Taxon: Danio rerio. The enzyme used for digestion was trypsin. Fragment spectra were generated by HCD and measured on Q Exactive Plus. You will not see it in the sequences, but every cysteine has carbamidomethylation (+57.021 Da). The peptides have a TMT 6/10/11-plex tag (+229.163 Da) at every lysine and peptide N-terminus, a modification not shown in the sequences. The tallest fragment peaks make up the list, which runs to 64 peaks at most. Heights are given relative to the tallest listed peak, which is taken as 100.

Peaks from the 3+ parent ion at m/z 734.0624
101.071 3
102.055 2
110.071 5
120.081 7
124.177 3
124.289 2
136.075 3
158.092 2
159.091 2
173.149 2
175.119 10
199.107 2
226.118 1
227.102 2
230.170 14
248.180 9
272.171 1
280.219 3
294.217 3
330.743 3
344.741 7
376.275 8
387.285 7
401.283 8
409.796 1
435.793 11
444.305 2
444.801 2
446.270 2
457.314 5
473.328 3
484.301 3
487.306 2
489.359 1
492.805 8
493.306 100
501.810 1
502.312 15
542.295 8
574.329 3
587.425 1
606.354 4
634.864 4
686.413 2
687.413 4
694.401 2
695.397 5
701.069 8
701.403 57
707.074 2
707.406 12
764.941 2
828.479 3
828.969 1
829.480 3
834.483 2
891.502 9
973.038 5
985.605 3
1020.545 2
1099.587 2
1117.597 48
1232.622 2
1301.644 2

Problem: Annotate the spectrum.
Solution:
ion	m/z
y(1)	175.119
y(4)	446.270
y(5)	574.329
y(6)	687.413
y(7)	834.483
y(8)	891.502
y(9)	1020.545
y(10)	1117.597
y(11)	1232.622
b(1)	587.425
b(1)^2	294.217
b(2)^2	344.741
b(3)^2	401.283
b(5)^2	542.295
y(1)-NH3	158.092
y(10)-H2O	1099.587
y(12)-H3PO4	1301.644
b(4)-H3PO4^2	435.793
b(5)-H3PO4	985.605
b(5)-H3PO4^2	493.306
b(7)-H3PO4^2	606.354
b(8)-H3PO4^2	634.864
b(10)-H3PO4^2	764.941
b(11)-H3PO4^2	828.969
parent-H3PO4^3	701.403
internal-PE-CO	199.107
internal-PE	227.102
imm Q	101.071
imm E	102.055
imm F	120.081
intact tag	230.170

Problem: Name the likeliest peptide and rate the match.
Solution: {"KTLS(+79.97)DPEGFLQASLR": 0.99}

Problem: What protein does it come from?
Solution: Rho guanine nucleotide exchange factor 7b isoform X1 (arhgef7b, A0A8M6Z5N5), residues 22 to 36.